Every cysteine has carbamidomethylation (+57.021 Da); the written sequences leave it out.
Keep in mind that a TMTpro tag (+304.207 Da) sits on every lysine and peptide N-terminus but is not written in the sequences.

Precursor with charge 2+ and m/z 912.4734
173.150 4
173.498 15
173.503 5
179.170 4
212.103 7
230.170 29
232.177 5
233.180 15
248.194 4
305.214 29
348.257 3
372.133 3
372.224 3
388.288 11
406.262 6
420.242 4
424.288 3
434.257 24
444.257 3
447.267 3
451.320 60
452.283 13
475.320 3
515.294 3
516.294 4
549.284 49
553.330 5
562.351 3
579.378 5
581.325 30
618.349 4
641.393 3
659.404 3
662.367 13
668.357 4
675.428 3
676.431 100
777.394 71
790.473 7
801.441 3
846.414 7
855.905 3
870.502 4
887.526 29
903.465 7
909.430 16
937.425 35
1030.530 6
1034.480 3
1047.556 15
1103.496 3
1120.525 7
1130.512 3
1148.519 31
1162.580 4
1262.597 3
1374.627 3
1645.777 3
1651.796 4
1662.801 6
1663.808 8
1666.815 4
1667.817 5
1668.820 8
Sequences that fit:
#1 EDLDCPNPQK 0.99
Formula: C65[13C]14H128N16[15N]4O26S; Precursor mass error: -3.2 ppm; Intensity explained: 69%; Cleavages seen: 9 of 9; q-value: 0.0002; Protein: Collagen alpha-1(I) chain (Col1a1, P02454); Residues: 68-77; Organism: Rattus norvegicus; Precursor neutral mass: 1822.932 Da
Peaks accounted for:
* 212.10 = internal-PN
* 305.21 = whole tag
* 372.13 = internal-CPN
* 406.26 = a1
* 434.26 = b1
* 451.32 = y1
* 549.28 = b2
* 562.35 = y2-NH3
* 579.38 = y2
* 659.40 = y3-NH3
* 662.37 = b3
* 676.43 = y3
* 777.39 = b4
* 790.47 = y4
* 870.50 = y5-NH3
* 887.53 = y5
* 903.47 = prec-H2O(2+)
* 909.43 = a5
* 937.43 = b5
* 1030.53 = y6-NH3
* 1034.48 = b6
* 1047.56 = y6
* 1120.53 = a7
* 1130.51 = b7-H2O
* 1148.52 = b7
* 1162.58 = y7

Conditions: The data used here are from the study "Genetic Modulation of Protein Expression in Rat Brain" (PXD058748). The analysed material came from Rattus norvegicus. Sample details: material: whole brain. Digestion protease: trypsin. The mass spectrometer used was Orbitrap Fusion, with HCD as the fragmentation method.